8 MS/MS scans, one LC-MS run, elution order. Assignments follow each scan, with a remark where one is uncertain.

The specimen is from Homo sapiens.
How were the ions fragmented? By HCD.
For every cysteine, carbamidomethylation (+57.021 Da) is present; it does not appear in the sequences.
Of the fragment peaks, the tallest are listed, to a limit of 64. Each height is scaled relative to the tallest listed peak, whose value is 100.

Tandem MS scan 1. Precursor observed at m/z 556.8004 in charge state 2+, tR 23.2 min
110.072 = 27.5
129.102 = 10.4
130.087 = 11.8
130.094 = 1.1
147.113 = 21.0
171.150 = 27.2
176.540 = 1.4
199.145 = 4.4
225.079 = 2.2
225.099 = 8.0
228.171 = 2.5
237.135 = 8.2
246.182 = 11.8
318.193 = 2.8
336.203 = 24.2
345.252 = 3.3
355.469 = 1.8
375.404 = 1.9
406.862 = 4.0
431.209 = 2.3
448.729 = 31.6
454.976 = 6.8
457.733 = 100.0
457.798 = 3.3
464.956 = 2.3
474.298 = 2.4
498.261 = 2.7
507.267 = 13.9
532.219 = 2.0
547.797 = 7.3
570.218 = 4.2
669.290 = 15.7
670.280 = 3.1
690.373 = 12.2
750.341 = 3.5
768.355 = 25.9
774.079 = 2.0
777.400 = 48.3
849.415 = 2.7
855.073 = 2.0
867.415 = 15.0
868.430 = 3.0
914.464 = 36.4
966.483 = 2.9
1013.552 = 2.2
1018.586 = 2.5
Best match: VVHSSEEVVK [very high]
Formula: C48H81N13O17; Mass error: -1.0 ppm; Share of listed intensity explained: 88%; Protein's organism: Homo sapiens
Fragment matches: 110.07: imm(H) | 129.10: y1-H2O | 130.09: y1-NH3 | 147.11: y1 | 171.15: a2 | 199.15: b2 | 225.10: internal-HS | 228.17: y2-H2O | 237.14: internal-VH | 246.18: y2 | 318.19: b3-H2O | 336.20: b3 | 345.25: y3 | 448.73: y8-H2O²⁺ | 457.73: y8²⁺ | 474.30: y4 | 498.26: y9-H2O²⁺ | 507.27: y9²⁺ | 547.80: precursor-H2O²⁺ | 690.37: y6 | 750.34: b7-H2O | 768.36: b7 | 777.40: y7 | 849.42: b8-H2O | 867.42: b8 | 914.46: y8 | 966.48: b9

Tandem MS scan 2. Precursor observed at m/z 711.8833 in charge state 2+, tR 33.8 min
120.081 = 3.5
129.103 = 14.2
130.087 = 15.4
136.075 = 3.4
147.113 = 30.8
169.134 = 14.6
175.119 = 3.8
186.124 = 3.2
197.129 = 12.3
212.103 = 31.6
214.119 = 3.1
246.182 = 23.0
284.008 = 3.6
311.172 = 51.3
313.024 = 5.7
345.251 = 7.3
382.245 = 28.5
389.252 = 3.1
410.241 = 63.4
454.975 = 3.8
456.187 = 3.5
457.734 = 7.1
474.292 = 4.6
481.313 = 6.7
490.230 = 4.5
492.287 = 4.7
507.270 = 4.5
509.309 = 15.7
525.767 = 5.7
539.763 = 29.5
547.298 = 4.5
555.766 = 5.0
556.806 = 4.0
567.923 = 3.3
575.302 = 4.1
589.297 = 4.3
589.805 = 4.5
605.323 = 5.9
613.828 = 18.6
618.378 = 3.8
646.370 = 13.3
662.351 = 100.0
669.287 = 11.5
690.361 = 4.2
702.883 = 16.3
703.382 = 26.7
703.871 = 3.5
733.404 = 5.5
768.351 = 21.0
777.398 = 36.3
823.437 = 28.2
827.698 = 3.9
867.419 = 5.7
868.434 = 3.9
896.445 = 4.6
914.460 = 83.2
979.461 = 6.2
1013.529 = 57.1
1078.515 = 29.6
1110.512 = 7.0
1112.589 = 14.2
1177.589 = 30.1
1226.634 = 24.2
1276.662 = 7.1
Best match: VPNVVHSSEEVVK [very high]
Formula: C62H103N17O21; Mass error: +0.4 ppm; Share of listed intensity explained: 85%; Protein's organism: Homo sapiens
Fragment matches: 129.10: y1-H2O | 130.09: y1-NH3 | 147.11: y1 | 169.13: a2 | 186.12: internal-NV-CO | 197.13: b2 | 212.10: internal-PN | 214.12: internal-NV | 246.18: y2 | 311.17: b3 | 345.25: y3 | 382.25: a4 | 410.24: b4 | 457.73: y8²⁺ | 474.29: y4 | 481.31: a5 | 492.29: b5-NH3 | 507.27: y9²⁺ | 509.31: b5 | 539.76: b10²⁺ | 547.30: internal-PNVVH | 556.81: y10²⁺ | 589.30: b11²⁺ | 613.83: y11²⁺ | 618.38: a6 | 646.37: b6 | 662.35: y12²⁺ | 690.36: y6 | 702.88: precursor-H2O²⁺ | 703.38: precursor-H2O²⁺ 13C | 733.40: b7 | 777.40: y7 | 896.45: y8-H2O | 914.46: y8 | 1013.53: y9 | 1078.52: b10 | 1112.59: y10 | 1177.59: b11 | 1226.63: y11 | 1276.66: b12

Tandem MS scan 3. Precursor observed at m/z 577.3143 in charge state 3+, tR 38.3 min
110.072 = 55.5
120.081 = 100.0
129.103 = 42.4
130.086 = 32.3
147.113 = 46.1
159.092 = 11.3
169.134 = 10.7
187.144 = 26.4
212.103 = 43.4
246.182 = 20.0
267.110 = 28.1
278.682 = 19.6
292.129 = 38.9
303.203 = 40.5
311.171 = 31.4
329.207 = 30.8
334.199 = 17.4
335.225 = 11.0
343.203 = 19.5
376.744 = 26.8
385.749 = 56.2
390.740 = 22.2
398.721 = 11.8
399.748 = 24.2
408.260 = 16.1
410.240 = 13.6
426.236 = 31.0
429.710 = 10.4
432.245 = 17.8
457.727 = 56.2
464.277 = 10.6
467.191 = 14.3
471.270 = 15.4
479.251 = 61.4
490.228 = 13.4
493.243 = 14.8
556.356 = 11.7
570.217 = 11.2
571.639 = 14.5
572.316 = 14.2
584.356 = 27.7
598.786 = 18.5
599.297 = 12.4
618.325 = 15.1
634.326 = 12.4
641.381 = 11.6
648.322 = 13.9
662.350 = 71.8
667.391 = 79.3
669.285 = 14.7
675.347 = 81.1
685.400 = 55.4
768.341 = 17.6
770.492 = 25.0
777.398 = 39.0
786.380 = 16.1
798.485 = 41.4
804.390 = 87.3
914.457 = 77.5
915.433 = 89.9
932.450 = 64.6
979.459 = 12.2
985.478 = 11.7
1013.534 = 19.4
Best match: KRGEITIQEGWEGVK [very high]
Formula: C76H124N22O24; Mass error: +3.0 ppm; Share of listed intensity explained: 44%; Protein's organism: Homo sapiens
Fragment matches: 129.10: y1-H2O | 130.09: y1-NH3 | 147.11: y1 | 159.09: imm(W) | 246.18: y2 | 303.20: y3 | 334.20: b6-H2O²⁺ | 343.20: b6²⁺ | 390.74: b7-H2O²⁺ | 399.75: b7²⁺ | 432.25: y4 | 457.73: y8-H2O²⁺ | 471.27: b4 | 556.36: a5 | 571.64: precursor-NH3³⁺ | 584.36: b5 | 618.33: y5 | 667.39: b6-H2O | 675.35: y6 | 685.40: b6 | 770.49: a7 | 786.38: y7-H2O | 798.49: b7 | 804.39: y7 | 932.45: y8

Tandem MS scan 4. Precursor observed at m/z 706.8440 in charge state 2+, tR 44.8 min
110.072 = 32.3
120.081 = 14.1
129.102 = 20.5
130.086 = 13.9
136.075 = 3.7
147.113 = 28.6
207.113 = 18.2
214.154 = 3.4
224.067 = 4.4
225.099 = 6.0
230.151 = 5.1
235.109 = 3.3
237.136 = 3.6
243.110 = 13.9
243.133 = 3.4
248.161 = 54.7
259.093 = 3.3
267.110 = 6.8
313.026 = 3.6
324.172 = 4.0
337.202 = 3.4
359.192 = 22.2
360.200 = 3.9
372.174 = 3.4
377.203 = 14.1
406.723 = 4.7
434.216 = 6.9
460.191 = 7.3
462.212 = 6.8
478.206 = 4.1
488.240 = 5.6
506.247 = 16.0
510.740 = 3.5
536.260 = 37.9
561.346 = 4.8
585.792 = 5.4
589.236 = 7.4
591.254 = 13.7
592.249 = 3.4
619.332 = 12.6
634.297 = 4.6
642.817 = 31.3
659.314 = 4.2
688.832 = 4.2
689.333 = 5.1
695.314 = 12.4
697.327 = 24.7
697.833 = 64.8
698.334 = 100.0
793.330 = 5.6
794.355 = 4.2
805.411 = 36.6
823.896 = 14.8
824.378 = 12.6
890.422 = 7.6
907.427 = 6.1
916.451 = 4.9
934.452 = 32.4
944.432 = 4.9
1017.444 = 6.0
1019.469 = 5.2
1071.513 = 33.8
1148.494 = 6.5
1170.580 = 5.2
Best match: QNVHEWLEETK [very high]
Formula: C62H93N17O21; Mass error: +0.2 ppm; Share of listed intensity explained: 69%; Protein's organism: Homo sapiens
Fragment matches: 110.07: imm(H) | 129.10: y1-H2O | 130.09: y1-NH3 | 147.11: y1 | 225.10: b2-H2O | 230.15: y2-H2O | 237.14: internal-VH | 243.11: b2 | 243.13: internal-LE | 248.16: y2 | 259.09: internal-EE | 267.11: internal-HE | 359.19: y3-H2O | 377.20: y3 | 462.21: b4-NH3 | 488.24: y4-H2O | 506.25: y4 | 536.26: y8²⁺ | 585.79: y9²⁺ | 591.25: b5-NH3 | 619.33: y5 | 634.30: y10-NH3²⁺ | 642.82: y10²⁺ | 698.33: precursor-NH3²⁺ | 794.36: b6 | 805.41: y6 | 890.42: b7-NH3 | 916.45: y7-H2O | 934.45: y7 | 1019.47: b8-NH3 | 1071.51: y8 | 1148.49: b9-NH3 | 1170.58: y9

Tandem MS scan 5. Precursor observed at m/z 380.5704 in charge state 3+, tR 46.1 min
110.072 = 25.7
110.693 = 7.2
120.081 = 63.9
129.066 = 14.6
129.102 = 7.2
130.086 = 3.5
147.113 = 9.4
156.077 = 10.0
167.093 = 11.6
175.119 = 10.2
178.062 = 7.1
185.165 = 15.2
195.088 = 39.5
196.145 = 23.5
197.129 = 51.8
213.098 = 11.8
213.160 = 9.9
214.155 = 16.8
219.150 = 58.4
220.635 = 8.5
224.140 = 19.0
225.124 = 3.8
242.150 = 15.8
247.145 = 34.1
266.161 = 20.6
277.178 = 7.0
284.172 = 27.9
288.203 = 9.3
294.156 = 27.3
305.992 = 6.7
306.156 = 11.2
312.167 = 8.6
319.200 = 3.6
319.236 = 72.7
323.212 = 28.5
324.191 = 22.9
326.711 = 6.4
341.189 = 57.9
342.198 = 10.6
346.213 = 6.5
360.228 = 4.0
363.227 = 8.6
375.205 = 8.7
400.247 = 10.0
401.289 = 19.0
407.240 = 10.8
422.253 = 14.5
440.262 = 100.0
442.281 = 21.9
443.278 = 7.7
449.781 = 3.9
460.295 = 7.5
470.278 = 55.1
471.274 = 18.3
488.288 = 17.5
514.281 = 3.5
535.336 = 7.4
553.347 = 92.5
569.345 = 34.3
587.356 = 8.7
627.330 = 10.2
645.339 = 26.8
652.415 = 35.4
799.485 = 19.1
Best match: QIVFVLVGHK [very high]
Formula: C55H90N14O12; Mass error: +2.7 ppm; Share of listed intensity explained: 67%; Protein's organism: Homo sapiens
Fragment matches: 110.07: imm(H) | 120.08: imm(F) | 129.10: y1-H2O | 130.09: y1-NH3 | 147.11: y1 | 167.09: internal-GH-CO | 185.17: internal-IV-CO | 195.09: internal-GH | 213.16: internal-IV | 214.16: a2 | 219.15: internal-VF-CO | 220.64: y4²⁺ | 224.14: b2-H2O | 225.12: b2-NH3 | 242.15: b2 | 247.15: internal-VF | 266.16: y2-H2O | 277.18: y5²⁺ | 284.17: y2 | 294.16: internal-VGH | 323.21: b3-H2O | 324.19: b3-NH3 | 326.71: y6²⁺ | 346.21: internal-VFV | 360.23: internal-IVF | 400.25: y7²⁺ | 407.24: internal-LVGH | 422.25: y4-H2O | 440.26: y4 | 449.78: y8²⁺ | 460.30: a4 | 470.28: b4-H2O | 488.29: b4 | 553.35: y5 | 569.35: b5-H2O | 587.36: b5 | 652.42: y6 | 799.49: y7

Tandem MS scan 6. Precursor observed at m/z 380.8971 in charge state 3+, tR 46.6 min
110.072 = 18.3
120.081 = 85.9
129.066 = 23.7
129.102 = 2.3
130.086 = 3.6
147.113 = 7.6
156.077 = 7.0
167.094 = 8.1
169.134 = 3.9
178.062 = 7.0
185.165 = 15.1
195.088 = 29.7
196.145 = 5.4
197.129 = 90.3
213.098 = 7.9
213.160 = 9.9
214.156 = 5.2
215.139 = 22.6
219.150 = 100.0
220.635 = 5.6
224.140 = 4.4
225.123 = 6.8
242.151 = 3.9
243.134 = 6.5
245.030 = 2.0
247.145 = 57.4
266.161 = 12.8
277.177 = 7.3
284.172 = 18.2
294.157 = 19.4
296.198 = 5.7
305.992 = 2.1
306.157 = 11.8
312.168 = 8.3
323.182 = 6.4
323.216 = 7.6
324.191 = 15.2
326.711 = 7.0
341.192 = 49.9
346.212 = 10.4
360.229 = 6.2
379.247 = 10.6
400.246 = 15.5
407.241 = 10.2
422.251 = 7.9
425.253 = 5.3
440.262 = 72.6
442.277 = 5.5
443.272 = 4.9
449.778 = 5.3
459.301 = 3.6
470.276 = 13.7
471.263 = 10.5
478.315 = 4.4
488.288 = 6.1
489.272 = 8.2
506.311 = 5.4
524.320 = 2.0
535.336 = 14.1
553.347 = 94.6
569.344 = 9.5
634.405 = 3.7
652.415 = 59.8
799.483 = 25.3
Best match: Q(+0.98)IVFVLVGHK [low]; or QIVFVLVGHK as its M+1 isotope [low]
Either deamidation, or the instrument picked a heavier isotope.
Protein's organism: Homo sapiens
Fragment matches, taking the likeliest candidate: 110.07: imm(H) | 120.08: imm(F) | 129.10: y1-H2O | 130.09: y1-NH3 | 147.11: y1 | 167.09: internal-GH-CO | 185.17: internal-IV-CO | 195.09: internal-GH | 213.16: internal-IV | 215.14: a2 | 219.15: internal-VF-CO | 220.64: y4²⁺ | 225.12: b2-H2O | 243.13: b2 | 247.15: internal-VF | 266.16: y2-H2O | 277.18: y5²⁺ | 284.17: y2 | 294.16: internal-VGH | 323.18: y3-H2O | 324.19: b3-H2O | 326.71: y6²⁺ | 341.19: y3 | 346.21: internal-VFV | 360.23: internal-IVF | 400.25: y7²⁺ | 407.24: internal-LVGH | 422.25: y4-H2O | 440.26: y4 | 449.78: y8²⁺ | 459.30: internal-IVFV | 471.26: b4-H2O | 489.27: b4 | 553.35: y5 | 652.42: y6 | 799.48: y7

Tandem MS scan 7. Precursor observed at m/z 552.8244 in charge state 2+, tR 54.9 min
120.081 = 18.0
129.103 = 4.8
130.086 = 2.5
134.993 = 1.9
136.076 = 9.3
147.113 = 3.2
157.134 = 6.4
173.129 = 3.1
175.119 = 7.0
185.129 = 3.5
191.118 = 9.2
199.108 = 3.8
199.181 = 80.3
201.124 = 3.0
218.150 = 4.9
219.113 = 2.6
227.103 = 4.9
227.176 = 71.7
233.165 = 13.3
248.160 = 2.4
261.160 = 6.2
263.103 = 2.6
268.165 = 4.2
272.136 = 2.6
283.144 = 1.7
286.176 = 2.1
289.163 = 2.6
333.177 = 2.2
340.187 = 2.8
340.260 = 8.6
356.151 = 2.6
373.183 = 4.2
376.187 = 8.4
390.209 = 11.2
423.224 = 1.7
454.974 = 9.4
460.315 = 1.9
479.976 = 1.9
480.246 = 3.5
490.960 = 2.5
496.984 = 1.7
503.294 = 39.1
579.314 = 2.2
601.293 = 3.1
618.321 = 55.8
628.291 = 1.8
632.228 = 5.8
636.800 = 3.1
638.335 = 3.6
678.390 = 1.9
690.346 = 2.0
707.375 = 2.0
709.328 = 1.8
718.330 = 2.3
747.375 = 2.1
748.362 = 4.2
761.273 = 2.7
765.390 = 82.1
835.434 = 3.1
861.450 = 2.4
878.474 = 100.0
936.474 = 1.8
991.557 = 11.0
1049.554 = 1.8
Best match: LLLFDITNR [very high]
Formula: C51H85N13O14; Mass error: +0.3 ppm; Share of listed intensity explained: 79%; Protein's organism: Homo sapiens
Fragment matches: 120.08: imm(F) | 175.12: y1 | 199.18: a2 | 227.18: b2 | 233.17: internal-LF-CO | 261.16: internal-LF | 263.10: internal-FD | 272.14: y2-NH3 | 289.16: y2 | 340.26: b3 | 373.18: y3-NH3 | 376.19: internal-LFD | 390.21: y3 | 503.29: y4 | 601.29: y5-NH3 | 618.32: y5 | 747.38: y6-H2O | 748.36: y6-NH3 | 765.39: y6 | 861.45: y7-NH3 | 878.47: y7 | 991.56: y8

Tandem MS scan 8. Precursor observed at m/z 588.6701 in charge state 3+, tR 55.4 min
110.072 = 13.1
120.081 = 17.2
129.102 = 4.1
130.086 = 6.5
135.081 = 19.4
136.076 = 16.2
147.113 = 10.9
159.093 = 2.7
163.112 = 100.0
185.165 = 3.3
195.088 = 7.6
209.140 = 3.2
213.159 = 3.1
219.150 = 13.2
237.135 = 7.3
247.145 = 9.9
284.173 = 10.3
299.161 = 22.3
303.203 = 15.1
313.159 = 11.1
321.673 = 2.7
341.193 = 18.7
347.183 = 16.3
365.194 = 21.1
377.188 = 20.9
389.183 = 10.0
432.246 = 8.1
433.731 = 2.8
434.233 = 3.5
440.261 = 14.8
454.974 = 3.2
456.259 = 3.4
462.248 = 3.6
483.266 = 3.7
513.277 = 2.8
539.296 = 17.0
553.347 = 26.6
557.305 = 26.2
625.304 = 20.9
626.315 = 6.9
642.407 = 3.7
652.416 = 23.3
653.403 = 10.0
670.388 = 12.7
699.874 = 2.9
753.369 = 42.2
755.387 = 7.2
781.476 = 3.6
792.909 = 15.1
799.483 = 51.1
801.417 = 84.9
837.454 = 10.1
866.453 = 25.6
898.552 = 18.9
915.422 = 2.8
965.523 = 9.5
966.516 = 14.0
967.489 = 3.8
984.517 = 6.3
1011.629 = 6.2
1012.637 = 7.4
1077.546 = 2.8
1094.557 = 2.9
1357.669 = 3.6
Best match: HVQPYQIVFVLVGHK [very high]
Formula: C85H130N22O19; Mass error: +0.1 ppm; Share of listed intensity explained: 51%; Protein's organism: Homo sapiens
Fragment matches: 110.07: imm(H) | 120.08: imm(F) | 129.10: y1-H2O | 130.09: y1-NH3 | 136.08: imm(Y) | 147.11: y1 | 185.17: internal-IV-CO | 195.09: internal-GH | 209.14: a2 | 213.16: internal-IV | 219.15: internal-VF-CO | 237.14: b2 | 247.15: internal-VF | 284.17: y2 | 313.16: b5²⁺ | 341.19: y3 | 347.18: b3-H2O | 365.19: b3 | 377.19: b6²⁺ | 389.18: internal-QPY | 433.73: b7²⁺ | 440.26: y4 | 462.25: b4 | 483.27: b8²⁺ | 553.35: y5 | 652.42: y6 | 753.37: b6 | 799.48: y7 | 866.45: b7 | 898.55: y8 | 965.52: b8 | 1011.63: y9 | 1012.64: y9 13C